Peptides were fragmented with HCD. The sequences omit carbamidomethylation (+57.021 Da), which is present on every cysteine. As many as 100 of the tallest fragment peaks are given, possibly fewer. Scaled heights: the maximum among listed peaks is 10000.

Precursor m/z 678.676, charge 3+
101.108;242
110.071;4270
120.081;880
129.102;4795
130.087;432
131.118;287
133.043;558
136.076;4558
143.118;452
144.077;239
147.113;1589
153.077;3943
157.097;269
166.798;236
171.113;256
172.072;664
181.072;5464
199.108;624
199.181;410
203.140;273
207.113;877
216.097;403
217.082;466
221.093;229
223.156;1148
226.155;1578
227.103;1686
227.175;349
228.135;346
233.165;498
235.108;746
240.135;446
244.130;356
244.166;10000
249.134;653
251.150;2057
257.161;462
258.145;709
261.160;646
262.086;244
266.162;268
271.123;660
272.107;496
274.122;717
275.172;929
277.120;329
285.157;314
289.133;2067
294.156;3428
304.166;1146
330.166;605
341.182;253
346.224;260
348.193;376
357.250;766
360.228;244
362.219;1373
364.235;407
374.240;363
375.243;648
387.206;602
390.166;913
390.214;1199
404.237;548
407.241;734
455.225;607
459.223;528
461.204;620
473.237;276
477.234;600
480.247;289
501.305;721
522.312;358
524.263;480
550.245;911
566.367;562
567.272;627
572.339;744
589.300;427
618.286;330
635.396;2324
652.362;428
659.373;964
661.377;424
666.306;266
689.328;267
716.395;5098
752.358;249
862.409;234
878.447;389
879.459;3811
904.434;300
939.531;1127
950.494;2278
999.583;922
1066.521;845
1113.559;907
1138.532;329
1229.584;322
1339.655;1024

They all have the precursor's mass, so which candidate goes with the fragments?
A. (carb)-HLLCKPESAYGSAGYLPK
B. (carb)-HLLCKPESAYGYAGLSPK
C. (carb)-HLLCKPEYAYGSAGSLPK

C, i.e. (carb)-HLLCKPEYAYGSAGSLPK.

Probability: 99%
What each peak is:
147.113  y1
244.166  y2
357.250  y3
501.305  y5
572.339  y6
659.373  y7
716.395  y8
879.459  y9
950.494  y10
1113.559  y11
1339.655  y13
181.072  b1
294.156  b2
407.241  b3
567.272  b4
129.102  y1-H2O
130.087  y1-NH3
226.155  y2-H2O
904.434  b7-NH3
1066.521  b8-H2O
1138.532  b9-NH3
153.077  a1
266.162  a2
199.108  int PE-CO
199.181  int LL-CO
207.113  int YA-CO
216.097  int GSA
221.093  int YG
227.103  int PE
227.175  int LL
235.108  int YA
240.135  int GSL-H2O
258.145  int GSL
274.122  int LC
289.133  int CK
387.206  int LLC
390.166  int PEY
461.204  int PEYA
101.108  imm K
110.071  imm H
133.043  imm C(cam)
136.076  imm Y